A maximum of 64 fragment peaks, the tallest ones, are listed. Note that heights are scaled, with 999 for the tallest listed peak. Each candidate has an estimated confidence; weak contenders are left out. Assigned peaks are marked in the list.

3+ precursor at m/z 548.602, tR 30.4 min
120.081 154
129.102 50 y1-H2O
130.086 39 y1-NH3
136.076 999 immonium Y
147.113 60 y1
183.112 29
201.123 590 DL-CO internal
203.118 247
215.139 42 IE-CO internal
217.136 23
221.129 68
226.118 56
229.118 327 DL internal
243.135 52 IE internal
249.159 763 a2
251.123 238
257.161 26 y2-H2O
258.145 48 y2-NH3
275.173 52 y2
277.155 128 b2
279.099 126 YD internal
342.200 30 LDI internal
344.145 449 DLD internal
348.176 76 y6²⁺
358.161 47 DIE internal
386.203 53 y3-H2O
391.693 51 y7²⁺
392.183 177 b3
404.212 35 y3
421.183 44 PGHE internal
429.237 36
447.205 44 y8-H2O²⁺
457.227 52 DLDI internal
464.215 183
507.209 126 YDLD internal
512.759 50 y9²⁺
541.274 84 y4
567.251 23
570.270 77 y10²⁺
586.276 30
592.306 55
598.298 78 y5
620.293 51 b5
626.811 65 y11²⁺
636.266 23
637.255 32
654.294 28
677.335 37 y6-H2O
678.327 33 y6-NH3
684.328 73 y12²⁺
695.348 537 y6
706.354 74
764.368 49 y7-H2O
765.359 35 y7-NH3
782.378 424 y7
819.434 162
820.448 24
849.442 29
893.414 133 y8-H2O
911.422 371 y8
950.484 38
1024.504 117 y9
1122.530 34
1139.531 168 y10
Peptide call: LYDLDIESPGHEQK
ID confidence: 99%
Molecular formula: C72H110N18O26 | Bond coverage: 12 of 13 | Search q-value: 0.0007 | From protein: Ribonuclease E (rne, P21513) | Protein positions: 24-37 | Precursor neutral mass: 1642.784 Da | Order not fixed by the main ion series: L1-Y2

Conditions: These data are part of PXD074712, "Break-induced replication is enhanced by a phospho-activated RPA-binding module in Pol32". Species in the dataset: Escherichia coli and Saccharomyces cerevisiae. Sample conditions: material: recombinant Trx-Pol32 RBM (aa 248-264) fusion protein expressed in E. coli; treatment: in vitro kinase reaction with TAP-tagged Rim11. Digestion protease: trypsin. Instrument: Orbitrap Exploris 480; fragmentation: HCD.